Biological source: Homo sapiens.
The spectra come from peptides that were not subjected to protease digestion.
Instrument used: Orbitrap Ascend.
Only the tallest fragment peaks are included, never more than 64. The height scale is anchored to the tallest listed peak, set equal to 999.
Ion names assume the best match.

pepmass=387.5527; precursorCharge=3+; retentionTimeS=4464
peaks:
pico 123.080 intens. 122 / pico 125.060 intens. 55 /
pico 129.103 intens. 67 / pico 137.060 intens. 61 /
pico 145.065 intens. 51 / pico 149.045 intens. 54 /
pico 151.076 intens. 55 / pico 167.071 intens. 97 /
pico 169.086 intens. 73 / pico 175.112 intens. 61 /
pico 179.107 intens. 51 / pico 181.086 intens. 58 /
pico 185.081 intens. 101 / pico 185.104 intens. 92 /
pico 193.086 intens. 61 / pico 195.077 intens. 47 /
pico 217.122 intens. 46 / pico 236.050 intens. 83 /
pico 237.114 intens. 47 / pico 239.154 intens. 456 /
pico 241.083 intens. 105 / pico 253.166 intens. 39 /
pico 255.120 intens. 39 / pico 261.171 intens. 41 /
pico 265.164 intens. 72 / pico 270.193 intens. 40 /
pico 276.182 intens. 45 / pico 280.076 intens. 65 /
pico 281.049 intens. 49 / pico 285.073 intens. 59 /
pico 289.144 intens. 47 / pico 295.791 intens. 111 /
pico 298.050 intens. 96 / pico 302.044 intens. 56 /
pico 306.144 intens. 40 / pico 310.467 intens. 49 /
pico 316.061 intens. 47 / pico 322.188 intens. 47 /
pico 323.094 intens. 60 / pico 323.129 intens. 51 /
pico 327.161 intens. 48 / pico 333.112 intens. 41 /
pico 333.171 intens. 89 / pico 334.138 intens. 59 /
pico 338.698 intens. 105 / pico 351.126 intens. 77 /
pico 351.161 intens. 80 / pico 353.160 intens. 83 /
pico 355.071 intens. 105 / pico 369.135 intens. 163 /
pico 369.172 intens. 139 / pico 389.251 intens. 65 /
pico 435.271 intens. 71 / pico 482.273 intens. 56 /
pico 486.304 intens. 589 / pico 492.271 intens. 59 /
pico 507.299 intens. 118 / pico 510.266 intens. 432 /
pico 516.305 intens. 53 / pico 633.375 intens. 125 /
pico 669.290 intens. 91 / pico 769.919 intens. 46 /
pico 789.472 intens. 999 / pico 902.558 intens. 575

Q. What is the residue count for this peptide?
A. 9 residues.

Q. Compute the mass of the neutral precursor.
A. 1159.636 Da, calculated as (m/z − 1.00728) × 3.

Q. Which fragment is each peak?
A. {"389.251": "y3", "486.304": "y4", "633.375": "y5", "789.472": "y6", "902.558": "y7", "516.305": "y8²⁺", "507.299": "y8-H2O²⁺", "241.083": "b2-H2O", "510.266": "b4-H2O", "270.193": "internal IR"}

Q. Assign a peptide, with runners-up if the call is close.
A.
  EEIRFPRTL | confident, 99%

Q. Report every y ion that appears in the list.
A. y3, y4, y5, y6, y7 and y8.

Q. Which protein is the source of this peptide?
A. RAC-beta serine/threonine-protein kinase (AKT2, P31751), residues 365 to 373 (shared; other genes: 1).

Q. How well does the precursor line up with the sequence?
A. The error is +1.1 ppm relative to the theoretical m/z of 387.5523.

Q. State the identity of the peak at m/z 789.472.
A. The annotation at m/z 789.472 is y6, which stands for the last 6 residues (RFPRTL), charge 1+.